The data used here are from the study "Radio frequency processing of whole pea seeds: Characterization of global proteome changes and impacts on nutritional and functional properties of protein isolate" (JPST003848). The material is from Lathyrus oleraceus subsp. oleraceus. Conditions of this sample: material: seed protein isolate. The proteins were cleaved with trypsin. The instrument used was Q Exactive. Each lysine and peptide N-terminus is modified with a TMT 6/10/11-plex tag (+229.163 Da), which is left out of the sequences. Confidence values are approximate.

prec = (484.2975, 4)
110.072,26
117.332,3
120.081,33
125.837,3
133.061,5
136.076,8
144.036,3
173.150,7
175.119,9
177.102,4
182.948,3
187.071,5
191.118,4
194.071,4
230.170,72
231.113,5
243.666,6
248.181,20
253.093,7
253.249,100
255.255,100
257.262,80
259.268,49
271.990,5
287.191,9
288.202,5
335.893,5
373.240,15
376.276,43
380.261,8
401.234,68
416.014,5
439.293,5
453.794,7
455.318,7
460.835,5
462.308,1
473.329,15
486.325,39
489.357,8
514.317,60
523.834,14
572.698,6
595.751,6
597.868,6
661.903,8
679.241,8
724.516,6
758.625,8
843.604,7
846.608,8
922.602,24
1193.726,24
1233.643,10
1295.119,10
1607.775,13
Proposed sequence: GNIVQFSEKPK - 99%
Mods: only the fixed ones
Elemental formula: C80[13C]12H151N18[15N]3O23
Error: +0.2 ppm
Share of listed intensity explained: 39%
Bonds covered: 7 of 10
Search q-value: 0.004
Protein match: Glucose-1-phosphate adenylyltransferase (agpl, A0A1Z2TIV8)
Residues: 248-258
Organism: Pisum sativum
Residues the ladder does not order: V4-Q5, S7-K9
Peak identities: 120.081 [imm F]; 230.170 [cleaved tag]; 287.191 [b1]; 373.240 [a2]; 376.276 [y1]; 401.234 [b2]; 455.318 [y2-H2O]; 473.329 [y2]; 486.325 [a3]; 514.317 [b3]; 523.834 [y5^2]; 1193.726 [y6]